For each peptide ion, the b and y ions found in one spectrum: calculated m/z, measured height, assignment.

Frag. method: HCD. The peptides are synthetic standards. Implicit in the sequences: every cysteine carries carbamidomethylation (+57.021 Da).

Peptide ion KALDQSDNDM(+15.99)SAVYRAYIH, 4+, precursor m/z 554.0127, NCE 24
{156.077, 33} "y1"
{313.223, 22} "b3"
{428.250, 22} "b4"
{447.880, 11} "y11^3"
{461.251, 22} "y7^2"
{485.894, 11} "y12^3"
{496.769, 33} "y8^2"
{540.285, 100} "y9^2"
{556.309, 22} "b5"
{613.803, 44} "y10^2"
{671.316, 33} "y11^2"
{728.338, 33} "y12^2"
{758.368, 22} "b7"
{785.851, 11} "y13^2"

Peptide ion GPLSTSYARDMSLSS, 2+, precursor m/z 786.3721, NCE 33
{106.050, 5} "y1"
{155.081, 100} "b2"
{193.082, 29} "y2"
{268.166, 30} "b3"
{355.198, 17} "b4"
{467.243, 2} "b9^2"
{543.277, 3} "b6"
{733.851, 3} "b14^2"
{795.367, 7} "y7"
{866.404, 18} "y8"
{933.479, 4} "b9"
{1029.467, 23} "y9"
{1048.506, 7} "b10"
{1116.499, 46} "y10"
{1179.546, 9} "b11"
{1217.547, 43} "y11"
{1266.578, 19} "b12"
{1304.579, 75} "y12"
{1379.662, 7} "b13"
{1417.663, 13} "y13"

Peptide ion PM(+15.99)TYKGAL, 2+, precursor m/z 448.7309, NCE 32
{132.102, 65} "y1"
{203.139, 28} "y2"
{245.095, 100} "b2"
{260.160, 4} "y3"
{346.143, 30} "b3"
{347.665, 17} "b6^2"
{383.184, 39} "b7^2"
{388.255, 87} "y4"
{509.206, 24} "b4"
{551.319, 44} "y5"
{637.301, 18} "b5"
{652.366, 80} "y6"
{694.323, 7} "b6"
{765.360, 14} "b7"
{799.402, 59} "y7"

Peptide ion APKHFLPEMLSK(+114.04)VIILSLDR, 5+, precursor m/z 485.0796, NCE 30
{175.119, 18} "y1"
{245.635, 5} "y4^2"
{290.146, 17} "y2"
{302.177, 4} "y5^2"
{347.705, 6} "b6^2"
{403.230, 25} "y3"
{460.753, 21} "b8^2"
{490.262, 100} "y4"
{526.273, 23} "b9^2"
{569.320, 5} "b14^3"
{581.319, 4} "b5"
{582.815, 19} "b10^2"
{603.346, 45} "y5"
{626.331, 6} "b11^2"
{694.404, 23} "b6"
{716.430, 6} "y6"
{747.400, 6} "b12^2"
{796.935, 15} "b13^2"
{829.514, 5} "y7"
{853.477, 11} "b14^2"
{920.499, 5} "b8"
{1051.539, 6} "b9"

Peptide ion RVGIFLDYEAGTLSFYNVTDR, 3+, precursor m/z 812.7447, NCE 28
{175.119, 22} "y1"
{290.146, 5} "y2"
{391.194, 21} "y3"
{426.282, 10} "b4"
{482.766, 5} "b8^2"
{490.262, 10} "y4"
{547.287, 17} "b9^2"
{573.351, 8} "b5"
{582.806, 8} "b10^2"
{604.305, 25} "y5"
{611.317, 5} "b11^2"
{661.841, 10} "b12^2"
{686.435, 11} "b6"
{761.899, 3} "b14^2"
{767.368, 48} "y6"
{801.462, 44} "b7"
{914.437, 38} "y7"
{964.525, 21} "b8"
{1001.469, 100} "y8"
{1023.520, 3} "b18^2"
{1093.568, 33} "b9"
{1114.553, 22} "y9"
{1164.605, 16} "b10"
{1215.600, 5} "y10"
{1221.626, 13} "b11"
{1272.622, 16} "y11"
{1322.674, 11} "b12"
{1343.659, 3} "y12"

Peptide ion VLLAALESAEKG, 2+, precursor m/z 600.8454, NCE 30
{204.134, 10} "y2"
{213.160, 100} "b2"
{326.244, 26} "b3"
{333.177, 5} "y3"
{397.281, 8} "b4"
{402.709, 1} "y8^2"
{404.214, 6} "y4"
{468.318, 7} "b5"
{491.246, 18} "y5"
{494.769, 4} "y10^2"
{581.402, 2} "b6"
{620.289, 21} "y6"
{710.445, 1} "b7"
{733.373, 28} "y7"
{804.410, 52} "y8"
{875.447, 70} "y9"
{988.531, 75} "y10"
{1101.615, 8} "y11"

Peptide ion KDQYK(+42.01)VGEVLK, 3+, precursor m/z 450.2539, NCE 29
{147.113, 14} "y1"
{244.129, 7} "b2"
{260.197, 22} "y2"
{322.703, 2} "y6^2"
{353.182, 9} "b5^2"
{359.265, 13} "y3"
{372.188, 8} "b3"
{407.755, 4} "y7^2"
{488.308, 7} "y4"
{535.251, 22} "b4"
{545.329, 100} "y5"
{644.398, 68} "y6"
{705.357, 32} "b5"
{804.425, 3} "b6"
{814.503, 4} "y7"
{990.489, 2} "b8"

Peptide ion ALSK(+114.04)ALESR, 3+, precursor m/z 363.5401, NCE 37
{175.119, 33} "y1"
{185.128, 20} "b2"
{262.151, 65} "y2"
{391.194, 35} "y3"
{504.278, 42} "y4"
{575.315, 100} "y5"
{817.453, 3} "y6"

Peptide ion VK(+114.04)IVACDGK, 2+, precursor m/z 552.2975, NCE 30
{147.113, 11} "y1"
{204.134, 15} "y2"
{319.161, 6} "y3"
{342.214, 16} "b2"
{455.298, 17} "b3"
{479.192, 10} "y4"
{502.763, 35} "y8^2"
{550.229, 32} "y5"
{554.366, 6} "b4"
{625.403, 2} "b5"
{649.297, 47} "y6"
{762.381, 100} "y7"
{900.461, 4} "b7"
{957.482, 2} "b8"
{1004.519, 10} "y8"

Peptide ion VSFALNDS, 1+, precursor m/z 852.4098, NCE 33
{187.108, 22} "b2"
{221.077, 12} "y2"
{334.176, 83} "b3"
{335.120, 27} "y3"
{405.213, 100} "b4"
{448.204, 18} "y4"
{518.297, 13} "b5"
{519.241, 8} "y5"
{632.340, 5} "b6"
{666.309, 5} "y6"
{747.367, 7} "b7"

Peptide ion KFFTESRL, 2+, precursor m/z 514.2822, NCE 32
{276.171, 8} "b2"
{375.235, 17} "y3"
{423.239, 3} "b3"
{448.735, 2} "b7^2"
{504.278, 7} "y4"
{605.325, 30} "y5"
{653.329, 1} "b5"
{752.394, 100} "y6"
{899.462, 82} "y7"

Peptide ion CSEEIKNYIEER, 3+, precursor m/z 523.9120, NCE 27
{175.119, 15} "y1"
{248.070, 31} "b2"
{273.648, 6} "y4^2"
{304.162, 33} "y2"
{355.179, 4} "y5^2"
{377.113, 15} "b3"
{412.201, 4} "y6^2"
{431.192, 6} "b7^2"
{433.204, 100} "y3"
{476.248, 33} "y7^2"
{506.155, 38} "b4"
{512.724, 12} "b8^2"
{532.790, 42} "y8^2"
{546.288, 83} "y4"
{569.266, 2} "b9^2"
{597.312, 27} "y9^2"
{619.239, 19} "b5"
{661.833, 96} "y10^2"
{705.349, 90} "y11^2"
{709.352, 48} "y5"
{747.334, 6} "b6"
{823.394, 56} "y6"
{861.377, 10} "b7"
{951.489, 10} "y7"
{1024.440, 12} "b8"
{1064.573, 4} "y8"

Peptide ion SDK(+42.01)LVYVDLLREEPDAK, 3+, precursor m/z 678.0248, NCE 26
{147.113, 2} "y1"
{203.066, 4} "b2"
{218.150, 18} "y2"
{373.172, 40} "b3"
{430.230, 4} "y4"
{486.256, 16} "b4"
{535.796, 4} "y9^2"
{585.324, 6} "b5"
{593.309, 6} "y10^2"
{642.843, 11} "y11^2"
{724.375, 62} "y12^2"
{748.388, 2} "b6"
{773.909, 100} "y13^2"
{830.451, 69} "y14^2"
{844.416, 2} "y7"
{915.504, 19} "y15^2"
{1185.611, 4} "y10"